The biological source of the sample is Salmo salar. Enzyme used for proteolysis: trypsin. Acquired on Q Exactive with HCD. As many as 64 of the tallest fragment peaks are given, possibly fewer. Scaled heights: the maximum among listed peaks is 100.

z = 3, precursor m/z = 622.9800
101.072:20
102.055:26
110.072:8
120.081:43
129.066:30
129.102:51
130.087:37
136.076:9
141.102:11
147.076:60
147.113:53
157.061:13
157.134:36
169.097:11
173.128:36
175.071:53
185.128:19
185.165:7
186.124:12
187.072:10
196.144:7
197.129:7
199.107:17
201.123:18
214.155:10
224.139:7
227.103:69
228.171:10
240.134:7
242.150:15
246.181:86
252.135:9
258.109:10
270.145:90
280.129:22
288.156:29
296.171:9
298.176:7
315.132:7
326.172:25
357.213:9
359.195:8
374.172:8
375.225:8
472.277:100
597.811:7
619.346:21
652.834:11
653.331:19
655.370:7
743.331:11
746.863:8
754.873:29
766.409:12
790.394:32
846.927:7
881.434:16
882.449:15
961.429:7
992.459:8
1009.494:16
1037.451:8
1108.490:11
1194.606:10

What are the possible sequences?
SSLAGEQK[Carbamidomethyl]QDFFPEVK - fairly high, 90%

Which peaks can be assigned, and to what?
ion	m/z
immonium Q	101.072
immonium E	102.055
immonium F	120.081
int(AG)	129.066
y1-H2O	129.102
y1-NH3	130.087
a2	147.076
y1	147.113
b2-H2O	157.061
int(LA-CO)	157.134
int(SL-CO)	173.128
b2	175.071
int(LA)	185.128
int(GE)	187.072
int(PE-CO)	199.107
int(SL)	201.123
int(PE)	227.103
y2-H2O	228.171
int(LAG)	242.150
y2	246.181
int(EQ)	258.109
b3-H2O	270.145
b3	288.156
int(GEQ)	315.132
int(PEV)	326.172
y3-H2O	357.213
b4	359.195
int(FPE)	374.172
y3	375.225
y4	472.277
y9++	597.811
y5	619.346
y10-H2O++	652.834
y10-NH3++	653.331
b13++	746.863
y12++	754.873
y6	766.409
y13++	790.394
y14++	846.927
y7	881.434
y8-NH3	992.459
y8	1009.494
y9	1194.606

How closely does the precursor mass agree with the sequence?
The theoretical m/z is 622.9793, which gives an error of +1.2 ppm.

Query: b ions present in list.
b2, b3, b4 and b13.

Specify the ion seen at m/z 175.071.
That peak, m/z 175.071, is b2: the first 2 residues (SS), charge 1+.

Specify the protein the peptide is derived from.
Fibrinogen alpha chain (LOC106578169, A0A1S3N9Y0), residues 237 to 252.